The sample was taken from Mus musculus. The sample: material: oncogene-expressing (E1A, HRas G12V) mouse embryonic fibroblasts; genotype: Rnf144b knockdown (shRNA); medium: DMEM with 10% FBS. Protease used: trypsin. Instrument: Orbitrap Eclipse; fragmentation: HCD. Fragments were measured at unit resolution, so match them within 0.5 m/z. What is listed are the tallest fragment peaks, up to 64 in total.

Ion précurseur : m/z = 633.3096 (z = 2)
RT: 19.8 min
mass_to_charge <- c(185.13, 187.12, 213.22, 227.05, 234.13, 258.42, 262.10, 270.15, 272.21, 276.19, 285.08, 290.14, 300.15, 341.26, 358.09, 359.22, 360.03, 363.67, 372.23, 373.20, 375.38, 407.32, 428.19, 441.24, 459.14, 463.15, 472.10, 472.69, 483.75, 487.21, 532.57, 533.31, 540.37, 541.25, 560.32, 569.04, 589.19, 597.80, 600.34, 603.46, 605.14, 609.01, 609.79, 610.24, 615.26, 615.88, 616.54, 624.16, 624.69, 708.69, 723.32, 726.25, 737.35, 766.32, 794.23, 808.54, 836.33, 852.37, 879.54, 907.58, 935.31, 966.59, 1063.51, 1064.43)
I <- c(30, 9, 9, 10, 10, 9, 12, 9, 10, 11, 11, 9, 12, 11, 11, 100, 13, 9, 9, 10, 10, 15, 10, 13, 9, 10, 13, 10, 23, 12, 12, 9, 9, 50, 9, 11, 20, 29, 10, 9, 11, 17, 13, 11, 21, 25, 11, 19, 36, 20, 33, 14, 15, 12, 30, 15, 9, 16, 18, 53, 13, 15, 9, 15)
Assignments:
185.13,b2
262.10,y2
272.21,a3
300.15,b3
359.22,y3
360.03,y3 isotope
472.10,y4
483.75,y8^2+
541.25,y9^2+
597.80,y10^2+
624.69,prec-H2O^2+
737.35,y6
794.23,b7
852.37,y7
907.58,b8
966.59,y8
1064.43,y9-NH3
Peptide call: ALDNDQHLPDK
Conf.: 0.99
Modifications: none; Molecular formula: C53H84N16O20; Precursor mass error: -0.1 ppm; Explained intensity: 45%; Backbone bonds with an ion: 8 of 10; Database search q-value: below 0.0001; Protein match: E3 ubiquitin-protein ligase RNF213 (Rnf213, E9Q555); Species: Mus musculus; Precursor neutral mass: 1264.605 Da; Stretches of unproven order: Q6-H7, D10-K11